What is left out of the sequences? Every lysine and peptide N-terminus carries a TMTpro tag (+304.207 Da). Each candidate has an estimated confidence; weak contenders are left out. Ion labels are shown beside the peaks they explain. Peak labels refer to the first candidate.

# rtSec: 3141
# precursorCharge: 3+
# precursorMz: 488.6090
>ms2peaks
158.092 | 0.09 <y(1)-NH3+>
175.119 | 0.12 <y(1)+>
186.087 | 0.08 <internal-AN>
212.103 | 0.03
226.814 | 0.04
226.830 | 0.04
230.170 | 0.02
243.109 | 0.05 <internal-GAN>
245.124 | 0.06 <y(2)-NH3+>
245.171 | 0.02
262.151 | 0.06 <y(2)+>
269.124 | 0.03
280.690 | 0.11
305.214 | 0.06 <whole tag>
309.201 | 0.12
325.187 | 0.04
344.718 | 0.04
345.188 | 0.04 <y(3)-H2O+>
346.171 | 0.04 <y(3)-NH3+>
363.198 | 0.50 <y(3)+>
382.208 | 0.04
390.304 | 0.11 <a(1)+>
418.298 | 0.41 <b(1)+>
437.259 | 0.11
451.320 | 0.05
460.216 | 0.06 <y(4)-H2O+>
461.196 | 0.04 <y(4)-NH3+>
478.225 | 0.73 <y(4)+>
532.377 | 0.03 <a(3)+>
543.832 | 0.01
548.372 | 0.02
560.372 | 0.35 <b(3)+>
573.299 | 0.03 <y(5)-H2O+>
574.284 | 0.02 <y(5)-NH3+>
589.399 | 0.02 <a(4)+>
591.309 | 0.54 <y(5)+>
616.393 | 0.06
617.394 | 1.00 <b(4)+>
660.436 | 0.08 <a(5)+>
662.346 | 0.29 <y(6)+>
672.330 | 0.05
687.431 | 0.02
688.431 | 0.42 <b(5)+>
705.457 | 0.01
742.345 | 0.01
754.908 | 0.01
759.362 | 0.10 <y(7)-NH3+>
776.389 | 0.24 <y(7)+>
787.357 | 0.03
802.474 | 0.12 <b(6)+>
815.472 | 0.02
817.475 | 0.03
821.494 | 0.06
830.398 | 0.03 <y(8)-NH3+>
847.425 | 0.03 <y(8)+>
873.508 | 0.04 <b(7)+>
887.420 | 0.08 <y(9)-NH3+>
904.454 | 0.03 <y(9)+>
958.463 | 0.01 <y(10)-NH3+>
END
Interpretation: LAAGANALDTSR - very strong, 99%
Modifications: only the fixed ones | Molecular formula: C55[13C]7H107N17[15N]2O21 | Residues whose order the peaks leave open: none

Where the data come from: The proteins were cleaved with trypsin. For these measurements the instrument was Orbitrap Fusion Lumos.